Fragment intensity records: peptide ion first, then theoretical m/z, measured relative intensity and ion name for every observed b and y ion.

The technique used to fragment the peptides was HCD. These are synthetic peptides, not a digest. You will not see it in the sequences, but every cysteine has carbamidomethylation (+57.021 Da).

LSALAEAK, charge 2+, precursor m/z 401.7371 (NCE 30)
> 147.113;19 (y1)
> 201.123;24 (b2)
> 218.150;36 (y2)
> 266.160;1 (y5++)
> 272.160;11 (b3)
> 347.193;14 (y3)
> 418.230;33 (y4)
> 602.351;67 (y6)
> 689.383;100 (y7)

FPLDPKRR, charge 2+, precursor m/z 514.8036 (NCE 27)
> 175.119;32 (y1)
> 245.128;10 (b2)
> 278.688;73 (y4++)
> 336.201;11 (y5++)
> 358.213;2 (b3)
> 392.743;5 (y6++)
> 441.269;31 (y7++)
> 473.239;92 (b4)
> 556.368;100 (y4)
> 671.395;8 (y5)
> 784.479;6 (y6)
> 854.488;16 (b7)

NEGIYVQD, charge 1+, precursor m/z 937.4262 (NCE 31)
> 244.093;86 (b2)
> 262.103;39 (y2)
> 301.114;100 (b3)
> 361.172;9 (y3)
> 414.198;55 (b4)
> 524.235;8 (y4)
> 577.262;16 (b5)
> 676.330;7 (b6)
> 804.389;3 (b7)